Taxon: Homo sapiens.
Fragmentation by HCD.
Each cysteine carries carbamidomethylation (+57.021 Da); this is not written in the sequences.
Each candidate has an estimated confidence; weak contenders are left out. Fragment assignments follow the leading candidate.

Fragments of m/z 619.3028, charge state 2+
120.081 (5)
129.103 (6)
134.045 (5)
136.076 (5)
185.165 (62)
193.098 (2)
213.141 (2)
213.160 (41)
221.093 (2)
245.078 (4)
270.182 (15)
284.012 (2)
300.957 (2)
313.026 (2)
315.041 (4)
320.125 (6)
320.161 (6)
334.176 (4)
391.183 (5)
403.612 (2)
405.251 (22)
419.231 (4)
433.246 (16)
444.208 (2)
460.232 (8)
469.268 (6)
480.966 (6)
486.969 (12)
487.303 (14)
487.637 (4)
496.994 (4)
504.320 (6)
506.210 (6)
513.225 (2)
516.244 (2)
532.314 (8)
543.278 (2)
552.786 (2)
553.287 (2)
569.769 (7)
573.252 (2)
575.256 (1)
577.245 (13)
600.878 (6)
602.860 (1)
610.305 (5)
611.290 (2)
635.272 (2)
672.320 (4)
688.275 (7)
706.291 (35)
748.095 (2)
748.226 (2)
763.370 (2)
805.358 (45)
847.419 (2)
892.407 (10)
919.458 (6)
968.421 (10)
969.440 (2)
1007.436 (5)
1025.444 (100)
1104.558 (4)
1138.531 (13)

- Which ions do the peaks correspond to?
  y1 +N[Deamidated]	134.045
y3 +KE	391.183
y4 +D	506.210
y5 +A	577.245
y6 +E	706.291
y7 +V	805.358
y8 +Y	968.421
y9 +G	1025.444
y9^2	513.225
y10 +L	1138.531
y10^2	569.769
b2 +VL	213.160
b3 +G	270.182
b4 +Y	433.246
b5 +V	532.314
b8 +EAD	847.419
b10 +KE	1104.558
b10^2	552.786
y2-H2O	245.078
y6-H2O	688.275
y9-H2O	1007.436
a2	185.165
a4	405.251
a5	504.320
int(GY-CO)	193.098
int(GY)	221.093
int(GYV)	320.161
int(LGY)	334.176
int(EADK)	444.208
Imm-Y	136.076
b10^2+i	553.287

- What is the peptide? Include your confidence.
  VLGYVEADKEN[Deamidated] [99%]